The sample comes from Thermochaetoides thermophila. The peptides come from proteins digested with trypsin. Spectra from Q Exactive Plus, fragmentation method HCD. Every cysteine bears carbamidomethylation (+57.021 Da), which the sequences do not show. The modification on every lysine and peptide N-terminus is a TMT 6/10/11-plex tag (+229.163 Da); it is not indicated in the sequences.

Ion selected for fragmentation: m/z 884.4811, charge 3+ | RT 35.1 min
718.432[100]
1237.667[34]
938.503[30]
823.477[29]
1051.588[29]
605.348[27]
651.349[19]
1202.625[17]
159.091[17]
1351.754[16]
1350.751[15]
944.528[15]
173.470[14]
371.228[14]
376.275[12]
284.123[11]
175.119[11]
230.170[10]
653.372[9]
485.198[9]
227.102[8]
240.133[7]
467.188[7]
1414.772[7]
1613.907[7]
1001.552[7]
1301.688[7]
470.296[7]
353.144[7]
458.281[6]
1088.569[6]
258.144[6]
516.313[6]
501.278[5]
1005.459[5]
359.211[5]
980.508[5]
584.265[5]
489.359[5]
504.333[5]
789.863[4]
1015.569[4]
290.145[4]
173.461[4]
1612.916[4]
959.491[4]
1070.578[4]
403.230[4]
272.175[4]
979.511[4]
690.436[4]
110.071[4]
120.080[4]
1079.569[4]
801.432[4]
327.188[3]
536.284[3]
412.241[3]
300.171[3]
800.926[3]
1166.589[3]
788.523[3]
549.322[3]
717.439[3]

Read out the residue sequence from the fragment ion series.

Precursor neutral mass is 2650.421 Da (m/z 884.4811, charge state 3+).

y ions: C-terminus first, starting mass water plus a proton (19.018):
y1 175.119: +156.101 = R
y2 290.145: +115.026 = D
y3 403.230: +113.085 = L/I
y4 516.313: +113.083 = L/I
y5 653.372: +137.059 = H
y7 823.477: +170.105 = a gap consistent with A + V, or G + L/I
y8 938.503: +115.026 = maybe D
y9 1051.588: +113.085 = L/I
y10 1237.667: +186.079 = W
y11 1350.751: +113.084 = L/I
Final y -> MH+: 1300.68 = a gap (residues unknown)

Starting from a proton (1.007), the b series reads from the N-terminus:
b1 359.211: +358.204 = E with the terminal +229.16
b2 458.281: +99.070 = V
b3 605.348: +147.067 = F
b4 718.432: +113.084 = L/I
b6 944.528: +226.096 = a gap consistent with E + P
b7 1001.552: +57.024 = G
b9 1202.625: +201.073 = a gap consistent with N + S
b10 1301.688: +99.063 = V
b11 1414.772: +113.084 = L/I

So far the sequence reads EVFL[226.096]G[201.073]VLWL[115.026][170.105]HLLDR, with masses in place of the unread parts. Leu and Ile weigh the same, so both are written L.

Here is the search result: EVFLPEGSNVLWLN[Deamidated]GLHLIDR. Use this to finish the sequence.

- PE: calculated 226.095, observed 226.096
- SN: calculated 201.075, observed 201.073
- N[Deamidated]: calculated 115.027, observed 115.026
- GL: calculated 170.106, observed 170.105
Peptide mass: 2650.432 Da (calculated).

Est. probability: 99%
Fragment annotation:
- b4, 718.43
- y10, 1237.67
- y8, 938.50
- y7, 823.48
- y9, 1051.59
- b3, 605.35
- b9, 1202.63
- immonium W, 159.09
- y11 iso1, 1351.75
- y11, 1350.75
- b6, 944.53
- internal PEG, 284.12
- y1, 175.12
- intact tag, 230.17
- y5, 653.37
- internal PEGSN, 485.20
- internal PE, 227.10
- b11, 1414.77
- b7, 1001.55
- b10, 1301.69
- b2, 458.28
- y4, 516.31
- b1, 359.21
- internal PEGSNV, 584.27
- y2, 290.15
- b8-H2O, 1070.58
- y3, 403.23
- internal LW-CO, 272.18
- a4, 690.44
- immonium H, 110.07
- immonium F, 120.08
- y5²⁺, 327.19
- y7²⁺, 412.24
- internal LW, 300.17